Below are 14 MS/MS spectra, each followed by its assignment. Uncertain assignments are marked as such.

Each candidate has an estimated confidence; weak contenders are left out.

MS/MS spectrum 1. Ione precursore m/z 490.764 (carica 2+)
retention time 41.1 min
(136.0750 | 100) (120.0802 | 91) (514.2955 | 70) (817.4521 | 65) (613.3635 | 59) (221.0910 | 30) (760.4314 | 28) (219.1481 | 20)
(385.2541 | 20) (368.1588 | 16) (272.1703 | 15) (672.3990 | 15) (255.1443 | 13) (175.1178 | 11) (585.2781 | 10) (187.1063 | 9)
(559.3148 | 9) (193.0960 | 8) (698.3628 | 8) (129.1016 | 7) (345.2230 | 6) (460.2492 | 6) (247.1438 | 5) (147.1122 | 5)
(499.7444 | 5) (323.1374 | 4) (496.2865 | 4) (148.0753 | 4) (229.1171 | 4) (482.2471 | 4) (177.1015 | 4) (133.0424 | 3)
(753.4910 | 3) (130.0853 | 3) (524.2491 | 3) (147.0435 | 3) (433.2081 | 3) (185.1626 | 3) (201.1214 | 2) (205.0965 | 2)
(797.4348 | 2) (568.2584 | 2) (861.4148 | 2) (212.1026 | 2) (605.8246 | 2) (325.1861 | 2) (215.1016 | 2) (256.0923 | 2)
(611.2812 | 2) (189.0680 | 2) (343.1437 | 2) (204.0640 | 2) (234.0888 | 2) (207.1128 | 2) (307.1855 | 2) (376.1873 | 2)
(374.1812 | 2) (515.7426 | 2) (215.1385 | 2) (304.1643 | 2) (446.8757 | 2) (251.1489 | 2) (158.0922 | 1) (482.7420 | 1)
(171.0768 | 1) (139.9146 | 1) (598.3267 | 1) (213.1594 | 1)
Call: YGFVEIPR
Match confidence: almost certain, 99%
Could also be: none close
Modified residues: none
Assignments: [(120.0802, "imm(F)"), (136.0750, "imm(Y)"), (158.0922, "y1-17"), (175.1178, "y1"), (177.1015, "int GF-28"), (193.0960, "a2"), (201.1214, "int VE-28"), (205.0965, "int GF"), (219.1481, "int FV-28"), (221.0910, "b2"), (229.1171, "int VE"), (247.1438, "int FV"), (255.1443, "y2-17"), (272.1703, "y2"), (304.1643, "int GFV"), (307.1855, "y5(2+)"), (368.1588, "b3"), (376.1873, "int FVE"), (385.2541, "y3"), (433.2081, "int GFVE"), (482.2471, "p-17(2+)"), (496.2865, "y4-18"), (514.2955, "y4"), (613.3635, "y5"), (760.4314, "y6"), (817.4521, "y7")]

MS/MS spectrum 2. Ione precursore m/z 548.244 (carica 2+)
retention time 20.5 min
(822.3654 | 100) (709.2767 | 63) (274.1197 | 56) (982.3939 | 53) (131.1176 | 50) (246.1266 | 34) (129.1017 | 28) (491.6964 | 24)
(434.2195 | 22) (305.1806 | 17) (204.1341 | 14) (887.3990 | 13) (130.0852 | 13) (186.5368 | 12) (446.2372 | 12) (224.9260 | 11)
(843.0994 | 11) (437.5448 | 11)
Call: IC[Carbamidomethyl]LC[Carbamidomethyl]DETGK
Match confidence: almost certain, 99%
Could also be: none close
Modified residues: carbamidomethylation on C2 and carbamidomethylation on C4
Assignments: [(129.1017, "y1-18"), (130.0852, "y1-17"), (204.1341, "y2"), (246.1266, "a2"), (274.1197, "b2"), (305.1806, "y3"), (434.2195, "y4"), (491.6964, "y8(2+)"), (709.2767, "y6"), (822.3654, "y7"), (982.3939, "y8")]

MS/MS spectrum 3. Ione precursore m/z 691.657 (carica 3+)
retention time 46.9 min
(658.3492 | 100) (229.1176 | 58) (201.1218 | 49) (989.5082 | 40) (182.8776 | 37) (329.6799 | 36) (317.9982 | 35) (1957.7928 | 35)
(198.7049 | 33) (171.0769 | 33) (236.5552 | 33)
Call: VEYSDEM[Oxidation]LTAM[Oxidation]LPDIASR
Match confidence: about even, 60%
Could also be: none close
Assignments: [(201.1218, "a2"), (229.1176, "b2"), (329.6799, "y6(2+)"), (658.3492, "y6"), (989.5082, "y9")]

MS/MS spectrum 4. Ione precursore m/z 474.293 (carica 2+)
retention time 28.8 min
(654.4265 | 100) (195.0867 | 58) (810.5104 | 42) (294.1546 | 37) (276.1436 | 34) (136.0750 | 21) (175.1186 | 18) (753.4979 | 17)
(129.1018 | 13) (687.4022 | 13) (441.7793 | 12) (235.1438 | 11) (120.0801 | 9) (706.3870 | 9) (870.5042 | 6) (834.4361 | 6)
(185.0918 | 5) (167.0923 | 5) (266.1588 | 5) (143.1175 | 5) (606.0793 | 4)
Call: HGVPLGVIR
Match confidence: almost certain, 99%
Could also be: none close
Modified residues: none
Assignments: [(167.0923, "a2"), (175.1186, "y1"), (195.0867, "b2"), (266.1588, "a3"), (276.1436, "b3-18"), (294.1546, "b3"), (654.4265, "y6"), (753.4979, "y7"), (810.5104, "y8")]

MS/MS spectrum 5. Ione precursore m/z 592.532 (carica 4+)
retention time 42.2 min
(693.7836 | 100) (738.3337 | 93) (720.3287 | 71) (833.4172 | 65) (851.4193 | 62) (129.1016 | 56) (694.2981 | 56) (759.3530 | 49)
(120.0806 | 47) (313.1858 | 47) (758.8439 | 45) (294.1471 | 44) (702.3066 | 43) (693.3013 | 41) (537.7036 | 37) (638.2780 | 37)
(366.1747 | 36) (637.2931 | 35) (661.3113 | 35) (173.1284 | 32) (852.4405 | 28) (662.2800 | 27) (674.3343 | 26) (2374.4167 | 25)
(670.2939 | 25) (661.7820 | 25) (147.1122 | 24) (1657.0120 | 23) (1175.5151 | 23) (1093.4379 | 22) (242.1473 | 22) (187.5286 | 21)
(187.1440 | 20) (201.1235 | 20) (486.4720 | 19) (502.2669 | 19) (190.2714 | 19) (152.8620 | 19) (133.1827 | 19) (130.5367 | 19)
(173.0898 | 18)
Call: EHVAAETLIQAIQQEHC[Carbamidomethyl]DM[Oxidation]K
Match confidence: highly likely, 90%
Could also be: none close
Modified residues: carbamidomethylation on C17 and oxidation on M19
Assignments: [(129.1016, "y1-18"), (147.1122, "y1"), (242.1473, "int IQ"), (294.1471, "y2"), (313.1858, "int IQA"), (366.1747, "b3"), (537.7036, "y8-17(2+)"), (637.2931, "b6"), (638.2780, "y10(2+)"), (693.3013, "y11-18(2+)"), (693.7836, "y11-17(2+)"), (702.3066, "y11(2+)"), (720.3287, "b7-18"), (738.3337, "b7"), (758.8439, "y12(2+)"), (833.4172, "b8-18"), (851.4193, "b8")]

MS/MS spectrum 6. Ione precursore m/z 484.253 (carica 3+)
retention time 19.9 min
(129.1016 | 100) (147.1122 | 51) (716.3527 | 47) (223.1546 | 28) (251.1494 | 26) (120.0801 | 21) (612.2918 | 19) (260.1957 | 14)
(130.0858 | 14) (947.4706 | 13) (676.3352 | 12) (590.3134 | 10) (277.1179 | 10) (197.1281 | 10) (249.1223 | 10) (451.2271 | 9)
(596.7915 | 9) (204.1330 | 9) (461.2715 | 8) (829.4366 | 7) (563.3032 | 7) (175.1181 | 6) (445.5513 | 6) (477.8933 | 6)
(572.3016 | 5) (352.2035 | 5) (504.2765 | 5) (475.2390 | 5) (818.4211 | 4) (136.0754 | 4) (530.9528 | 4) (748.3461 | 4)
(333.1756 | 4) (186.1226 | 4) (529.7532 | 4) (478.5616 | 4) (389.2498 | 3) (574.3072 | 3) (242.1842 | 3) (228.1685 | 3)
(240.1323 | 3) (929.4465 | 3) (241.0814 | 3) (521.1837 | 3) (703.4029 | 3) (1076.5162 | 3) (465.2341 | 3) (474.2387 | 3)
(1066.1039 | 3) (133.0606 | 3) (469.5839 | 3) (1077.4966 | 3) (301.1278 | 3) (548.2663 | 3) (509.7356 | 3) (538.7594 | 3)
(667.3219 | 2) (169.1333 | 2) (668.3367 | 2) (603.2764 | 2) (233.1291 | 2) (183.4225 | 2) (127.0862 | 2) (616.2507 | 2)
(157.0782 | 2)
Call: VKFEEDIEKEGK
Match confidence: almost certain, 99%
Could also be: none close
Modified residues: none
Assignments: [(120.0801, "imm(F)"), (129.1016, "y1-18"), (130.0858, "y1-17"), (147.1122, "y1"), (186.1226, "y2-18"), (204.1330, "y2"), (228.1685, "b2"), (333.1756, "y3"), (352.2035, "y6(2+)"), (451.2271, "y11(3+)"), (461.2715, "y4"), (465.2341, "y8-18(2+)"), (474.2387, "y8(2+)"), (504.2765, "b4"), (521.1837, "int FEED"), (529.7532, "y9-18(2+)"), (538.7594, "y9(2+)"), (572.3016, "y5-18"), (590.3134, "y5"), (603.2764, "y10-18(2+)"), (612.2918, "y10(2+)"), (676.3352, "y11(2+)"), (703.4029, "y6"), (748.3461, "b6"), (818.4211, "y7"), (929.4465, "y8-18"), (947.4706, "y8"), (1076.5162, "y9")]

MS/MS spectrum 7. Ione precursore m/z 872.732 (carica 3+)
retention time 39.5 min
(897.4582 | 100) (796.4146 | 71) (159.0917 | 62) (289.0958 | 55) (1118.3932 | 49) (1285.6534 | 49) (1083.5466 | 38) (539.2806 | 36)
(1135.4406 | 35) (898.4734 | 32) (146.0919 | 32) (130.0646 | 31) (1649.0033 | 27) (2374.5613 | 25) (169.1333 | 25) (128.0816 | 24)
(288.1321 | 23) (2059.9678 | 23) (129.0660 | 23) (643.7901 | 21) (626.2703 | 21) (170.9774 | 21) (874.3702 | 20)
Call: QC[Carbamidomethyl]PSTHYC[Carbamidomethyl]TPVTTWTGTVYQTK
Match confidence: highly likely, 90%
Could also be: none close
Modified residues: carbamidomethylation on C2 and carbamidomethylation on C8
Assignments: [(159.0917, "imm(W)"), (288.1321, "int TW"), (289.0958, "b2"), (539.2806, "y4"), (796.4146, "y7"), (897.4582, "y8"), (1083.5466, "y9"), (1118.3932, "b9-17"), (1135.4406, "b9"), (1285.6534, "y11")]

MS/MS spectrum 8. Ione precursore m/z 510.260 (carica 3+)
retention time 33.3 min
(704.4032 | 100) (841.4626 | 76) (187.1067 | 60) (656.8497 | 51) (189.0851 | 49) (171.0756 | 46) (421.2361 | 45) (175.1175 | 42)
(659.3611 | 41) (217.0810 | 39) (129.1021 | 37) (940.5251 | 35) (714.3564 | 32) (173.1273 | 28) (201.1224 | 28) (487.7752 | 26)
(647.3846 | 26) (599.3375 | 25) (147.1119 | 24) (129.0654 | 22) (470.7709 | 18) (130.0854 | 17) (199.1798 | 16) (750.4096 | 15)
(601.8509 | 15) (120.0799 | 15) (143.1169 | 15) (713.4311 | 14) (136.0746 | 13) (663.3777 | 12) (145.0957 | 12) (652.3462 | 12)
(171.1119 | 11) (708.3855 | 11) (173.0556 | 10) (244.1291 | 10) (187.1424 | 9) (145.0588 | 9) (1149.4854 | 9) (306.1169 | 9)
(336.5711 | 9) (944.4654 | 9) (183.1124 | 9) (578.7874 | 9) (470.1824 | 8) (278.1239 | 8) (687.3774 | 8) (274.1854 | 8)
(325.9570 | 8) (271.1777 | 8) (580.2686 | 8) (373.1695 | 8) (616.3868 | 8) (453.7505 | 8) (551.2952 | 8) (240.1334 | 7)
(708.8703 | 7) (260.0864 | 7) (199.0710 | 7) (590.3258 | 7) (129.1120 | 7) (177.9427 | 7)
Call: TDDGSIVHGPIYVR
Match confidence: highly likely, 90%
Could also be: none close
Modified residues: none
Assignments: [(129.1120, "imm(R)"), (136.0746, "imm(Y)"), (145.0588, "int GS"), (173.0556, "int DG"), (173.1273, "int SI-28"), (175.1175, "y1"), (183.1124, "int SI-18"), (189.0851, "a2"), (199.0710, "b2-18"), (201.1224, "int SI"), (217.0810, "b2"), (260.0864, "int DGS"), (274.1854, "y2"), (373.1695, "int DGSI"), (421.2361, "y7(2+)"), (470.7709, "y8(2+)"), (590.3258, "y11-18(2+)"), (599.3375, "y11(2+)"), (647.3846, "y5"), (656.8497, "y12(2+)"), (687.3774, "y6-17"), (704.4032, "y6"), (714.3564, "y13(2+)"), (841.4626, "y7"), (940.5251, "y8")]

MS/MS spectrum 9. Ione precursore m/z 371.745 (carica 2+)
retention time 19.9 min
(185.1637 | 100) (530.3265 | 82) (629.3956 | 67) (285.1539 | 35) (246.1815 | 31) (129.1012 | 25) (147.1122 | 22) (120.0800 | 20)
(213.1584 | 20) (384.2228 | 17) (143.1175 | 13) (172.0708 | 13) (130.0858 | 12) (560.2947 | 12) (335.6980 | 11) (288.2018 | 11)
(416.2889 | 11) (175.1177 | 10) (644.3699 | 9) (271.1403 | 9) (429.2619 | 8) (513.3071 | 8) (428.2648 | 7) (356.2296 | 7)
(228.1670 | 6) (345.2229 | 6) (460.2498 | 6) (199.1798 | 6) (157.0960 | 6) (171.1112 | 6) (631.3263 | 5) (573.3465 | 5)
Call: IVNGIVK
Match confidence: almost certain, 98%
Could also be: none close
Modified residues: none
Assignments: [(129.1012, "y1-18"), (130.0858, "y1-17"), (143.1175, "int GI-28"), (147.1122, "y1"), (171.1112, "int GI"), (172.0708, "int NG"), (185.1637, "a2"), (213.1584, "b2"), (246.1815, "y2"), (271.1403, "int VNG"), (285.1539, "int NGI"), (356.2296, "a4"), (384.2228, "b4"), (416.2889, "y4"), (513.3071, "y5-17"), (530.3265, "y5"), (629.3956, "y6")]

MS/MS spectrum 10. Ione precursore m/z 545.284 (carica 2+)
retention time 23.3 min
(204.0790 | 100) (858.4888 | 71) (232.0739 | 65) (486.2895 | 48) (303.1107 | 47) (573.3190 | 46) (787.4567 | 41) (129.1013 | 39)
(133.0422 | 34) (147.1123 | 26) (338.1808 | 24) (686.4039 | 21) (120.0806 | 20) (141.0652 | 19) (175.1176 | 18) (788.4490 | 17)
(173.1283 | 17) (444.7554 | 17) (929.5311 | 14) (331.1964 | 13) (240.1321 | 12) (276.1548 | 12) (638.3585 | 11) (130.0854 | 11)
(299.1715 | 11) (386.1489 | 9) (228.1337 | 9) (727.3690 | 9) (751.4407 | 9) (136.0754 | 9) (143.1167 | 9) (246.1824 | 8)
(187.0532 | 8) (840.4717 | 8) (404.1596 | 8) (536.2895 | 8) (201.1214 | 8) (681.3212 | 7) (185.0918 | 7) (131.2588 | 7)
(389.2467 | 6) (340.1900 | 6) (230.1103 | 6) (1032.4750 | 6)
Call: C[Carbamidomethyl]AATISPIEK
Match confidence: almost certain, 99%
Could also be: none close
Modified residues: carbamidomethylation on C1
Assignments: [(129.1013, "y1-18"), (130.0854, "y1-17"), (133.0422, "a1"), (147.1123, "y1"), (173.1283, "int IS-28"), (185.0918, "int SP"), (201.1214, "int IS"), (204.0790, "a2"), (232.0739, "b2"), (276.1548, "y2"), (303.1107, "b3"), (386.1489, "b4-18"), (404.1596, "b4"), (486.2895, "y4"), (573.3190, "y5"), (686.4039, "y6"), (787.4567, "y7"), (840.4717, "y8-18"), (858.4888, "y8"), (929.5311, "y9")]

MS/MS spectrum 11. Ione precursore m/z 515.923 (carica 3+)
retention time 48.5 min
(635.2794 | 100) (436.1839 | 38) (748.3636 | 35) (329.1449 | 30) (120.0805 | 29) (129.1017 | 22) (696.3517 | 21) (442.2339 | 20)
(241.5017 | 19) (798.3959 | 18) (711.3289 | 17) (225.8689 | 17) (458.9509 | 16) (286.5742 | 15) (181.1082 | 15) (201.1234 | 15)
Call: NDVIENLIAQC[Carbamidomethyl]EK
Match confidence: highly likely, 90%
Could also be: none close
Modified residues: carbamidomethylation on C11
Assignments: [(129.1017, "y1-18"), (329.1449, "b3"), (436.1839, "y3"), (635.2794, "y5"), (748.3636, "y6"), (798.3959, "b7")]

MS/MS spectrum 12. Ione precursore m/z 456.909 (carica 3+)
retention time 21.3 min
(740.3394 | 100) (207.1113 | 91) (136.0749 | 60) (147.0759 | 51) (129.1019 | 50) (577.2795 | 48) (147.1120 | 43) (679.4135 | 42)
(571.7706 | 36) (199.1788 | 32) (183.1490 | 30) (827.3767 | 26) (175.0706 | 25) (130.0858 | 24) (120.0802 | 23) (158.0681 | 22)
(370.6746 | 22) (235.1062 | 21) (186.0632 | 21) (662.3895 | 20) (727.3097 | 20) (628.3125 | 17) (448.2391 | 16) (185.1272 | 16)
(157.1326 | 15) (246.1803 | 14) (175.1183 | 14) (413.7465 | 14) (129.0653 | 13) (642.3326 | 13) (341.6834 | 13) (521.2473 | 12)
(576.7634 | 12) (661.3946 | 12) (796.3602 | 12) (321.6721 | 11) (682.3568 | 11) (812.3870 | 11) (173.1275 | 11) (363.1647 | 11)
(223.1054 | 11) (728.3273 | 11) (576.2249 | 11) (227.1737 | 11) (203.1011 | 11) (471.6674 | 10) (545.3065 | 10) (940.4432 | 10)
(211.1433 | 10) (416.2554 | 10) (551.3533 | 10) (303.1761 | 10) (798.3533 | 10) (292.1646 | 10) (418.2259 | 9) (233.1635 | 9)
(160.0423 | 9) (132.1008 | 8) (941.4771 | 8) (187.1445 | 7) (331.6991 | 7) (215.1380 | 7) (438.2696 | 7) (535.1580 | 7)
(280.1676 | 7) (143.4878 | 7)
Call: ILTTEEHELQR
Match confidence: highly likely, 90%
Could also be: none close
Modified residues: none
Assignments: [(175.1183, "y1"), (199.1788, "a2"), (227.1737, "b2"), (303.1761, "y2"), (341.6834, "y5(2+)"), (416.2554, "y3"), (521.2473, "y8(2+)"), (545.3065, "y4"), (571.7706, "y9(2+)"), (628.3125, "y10(2+)"), (682.3568, "y5"), (940.4432, "y7")]

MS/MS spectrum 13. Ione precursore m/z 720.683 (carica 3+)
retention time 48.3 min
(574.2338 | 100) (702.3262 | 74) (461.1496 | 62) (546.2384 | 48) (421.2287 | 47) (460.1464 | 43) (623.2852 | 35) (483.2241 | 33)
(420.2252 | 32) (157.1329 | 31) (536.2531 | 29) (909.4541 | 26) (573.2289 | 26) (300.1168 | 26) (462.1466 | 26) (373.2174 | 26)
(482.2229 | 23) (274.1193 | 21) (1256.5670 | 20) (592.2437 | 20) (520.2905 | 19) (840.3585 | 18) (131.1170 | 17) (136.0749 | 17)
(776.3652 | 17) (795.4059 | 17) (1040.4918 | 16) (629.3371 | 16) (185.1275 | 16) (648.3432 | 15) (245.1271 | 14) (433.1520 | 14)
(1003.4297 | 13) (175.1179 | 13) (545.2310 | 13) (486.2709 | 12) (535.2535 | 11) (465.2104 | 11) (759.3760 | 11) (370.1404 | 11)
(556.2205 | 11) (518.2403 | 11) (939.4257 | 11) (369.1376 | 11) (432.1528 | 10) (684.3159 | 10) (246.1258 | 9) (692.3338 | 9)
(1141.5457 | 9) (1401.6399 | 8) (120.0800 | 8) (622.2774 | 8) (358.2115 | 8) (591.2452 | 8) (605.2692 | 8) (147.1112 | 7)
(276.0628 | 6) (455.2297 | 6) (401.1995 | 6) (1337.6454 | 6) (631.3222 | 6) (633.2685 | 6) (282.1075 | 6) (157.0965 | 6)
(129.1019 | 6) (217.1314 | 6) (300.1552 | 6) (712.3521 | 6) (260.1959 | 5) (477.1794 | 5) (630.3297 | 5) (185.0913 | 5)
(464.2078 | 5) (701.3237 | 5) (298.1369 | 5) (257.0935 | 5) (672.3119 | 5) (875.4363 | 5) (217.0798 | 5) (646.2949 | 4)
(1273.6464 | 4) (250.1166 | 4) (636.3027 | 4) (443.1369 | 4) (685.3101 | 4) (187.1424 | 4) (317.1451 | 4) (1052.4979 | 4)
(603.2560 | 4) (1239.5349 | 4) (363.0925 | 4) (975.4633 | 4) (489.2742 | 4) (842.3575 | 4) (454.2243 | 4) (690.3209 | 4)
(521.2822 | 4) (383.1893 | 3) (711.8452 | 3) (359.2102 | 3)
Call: IC[Carbamidomethyl]PFIQPSTLYGM[Oxidation]M[Oxidation]SQVR
Match confidence: highly likely, 90%
Could also be: none close
Modified residues: carbamidomethylation on C2, oxidation on M13 and oxidation on M14
Assignments: [(120.0800, "imm(F)"), (136.0749, "imm(Y)"), (175.1179, "y1"), (246.1258, "a2"), (274.1193, "b2"), (489.2742, "y4"), (518.2403, "b4"), (631.3222, "b5"), (636.3027, "y5"), (701.3237, "y12(2+)"), (759.3760, "b6"), (776.3652, "y7-64"), (840.3585, "y7"), (939.4257, "y8-64"), (1003.4297, "y8"), (1337.6454, "y12-64"), (1401.6399, "y12")]

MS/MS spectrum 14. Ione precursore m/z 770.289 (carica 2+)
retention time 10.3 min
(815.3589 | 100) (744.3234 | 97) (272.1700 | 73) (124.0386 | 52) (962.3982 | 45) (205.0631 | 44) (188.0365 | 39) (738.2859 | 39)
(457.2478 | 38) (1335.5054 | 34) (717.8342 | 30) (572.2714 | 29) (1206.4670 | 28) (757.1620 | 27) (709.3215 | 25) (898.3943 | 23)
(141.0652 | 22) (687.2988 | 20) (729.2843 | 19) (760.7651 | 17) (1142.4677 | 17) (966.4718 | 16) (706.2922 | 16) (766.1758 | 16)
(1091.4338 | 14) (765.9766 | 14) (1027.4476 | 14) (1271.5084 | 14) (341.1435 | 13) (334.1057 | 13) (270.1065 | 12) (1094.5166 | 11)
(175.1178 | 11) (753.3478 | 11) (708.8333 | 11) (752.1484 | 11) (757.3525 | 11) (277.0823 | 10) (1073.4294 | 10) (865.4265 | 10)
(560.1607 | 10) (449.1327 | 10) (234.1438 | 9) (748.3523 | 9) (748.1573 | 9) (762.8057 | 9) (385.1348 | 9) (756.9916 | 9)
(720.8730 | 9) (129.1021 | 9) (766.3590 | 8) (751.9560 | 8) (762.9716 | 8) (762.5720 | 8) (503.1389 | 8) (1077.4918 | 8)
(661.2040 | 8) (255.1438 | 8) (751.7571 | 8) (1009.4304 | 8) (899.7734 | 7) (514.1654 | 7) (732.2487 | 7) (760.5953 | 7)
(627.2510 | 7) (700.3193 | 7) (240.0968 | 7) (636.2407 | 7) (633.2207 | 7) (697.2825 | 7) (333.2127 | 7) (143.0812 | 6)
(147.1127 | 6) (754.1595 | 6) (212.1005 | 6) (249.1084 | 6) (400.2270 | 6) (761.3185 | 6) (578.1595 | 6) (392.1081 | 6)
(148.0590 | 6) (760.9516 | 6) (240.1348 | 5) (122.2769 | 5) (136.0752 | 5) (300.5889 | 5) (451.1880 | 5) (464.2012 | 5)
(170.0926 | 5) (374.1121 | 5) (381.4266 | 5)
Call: GM[Oxidation]EDEM[Oxidation]AGDDGQPR
Match confidence: almost certain, 99%
Could also be: none close
Modified residues: oxidation on M2 and oxidation on M6
Assignments: [(141.0652, "b2-64"), (175.1178, "y1"), (205.0631, "b2"), (255.1438, "y2-17"), (270.1065, "b3-64"), (272.1700, "y2"), (277.0823, "int M[Oxidation]E"), (334.1057, "b3"), (385.1348, "b4-64"), (392.1081, "int M[Oxidation]ED"), (400.2270, "y3"), (449.1327, "b4"), (457.2478, "y4"), (560.1607, "b5-18"), (572.2714, "y5"), (687.2988, "y6"), (732.2487, "b7-64"), (738.2859, "p-64(2+)"), (744.3234, "y7"), (815.3589, "y8"), (898.3943, "y9-64"), (962.3982, "y9"), (1073.4294, "y10-18"), (1091.4338, "y10"), (1142.4677, "y11-64"), (1206.4670, "y11"), (1271.5084, "y12-64"), (1335.5054, "y12")]

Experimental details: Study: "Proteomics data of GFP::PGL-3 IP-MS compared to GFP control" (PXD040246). The sample material stems from Caenorhabditis elegans. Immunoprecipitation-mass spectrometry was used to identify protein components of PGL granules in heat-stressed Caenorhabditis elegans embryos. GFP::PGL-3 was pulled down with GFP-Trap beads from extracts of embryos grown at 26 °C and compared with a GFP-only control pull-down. Sample details: material: embryos; treatment: heat stress (26 °C); extract: GFP-Trap immunoprecipitation. Digestion was done with trypsin. Run on Orbitrap Exploris 480, fragmented with HCD.